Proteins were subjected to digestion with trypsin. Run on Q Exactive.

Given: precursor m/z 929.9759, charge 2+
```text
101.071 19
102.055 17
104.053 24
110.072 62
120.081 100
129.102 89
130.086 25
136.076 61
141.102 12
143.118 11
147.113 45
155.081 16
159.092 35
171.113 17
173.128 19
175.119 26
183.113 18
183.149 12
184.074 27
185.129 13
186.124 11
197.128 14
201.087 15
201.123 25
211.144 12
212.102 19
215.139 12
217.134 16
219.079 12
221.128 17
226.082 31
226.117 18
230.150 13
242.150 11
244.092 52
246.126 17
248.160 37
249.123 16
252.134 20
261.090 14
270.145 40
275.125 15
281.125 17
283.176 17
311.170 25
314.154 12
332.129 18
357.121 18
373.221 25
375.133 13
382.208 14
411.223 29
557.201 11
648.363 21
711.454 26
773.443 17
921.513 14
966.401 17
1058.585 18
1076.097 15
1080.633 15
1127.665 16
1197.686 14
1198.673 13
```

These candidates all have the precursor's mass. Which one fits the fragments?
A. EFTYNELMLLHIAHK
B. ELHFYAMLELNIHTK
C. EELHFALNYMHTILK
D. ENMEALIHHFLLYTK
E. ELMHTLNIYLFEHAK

D, which is ENMEALIHHFLLYTK.

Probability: 0.99
Fragment annotation:
- a1, 102.055
- M immonium, 104.053
- H immonium, 110.072
- F immonium, 120.081
- y1-H2O, 129.102
- y1-NH3, 130.086
- Y immonium, 136.076
- y1, 147.113
- b2-H2O, 226.082
- y2-H2O, 230.150
- b2, 244.092
- y2, 248.160
- int. MEA, 332.129
- b3-H2O, 357.121
- b3, 375.133
- y3, 411.223
- b5-H2O, 557.201
- y7, 921.513
- y8, 1058.585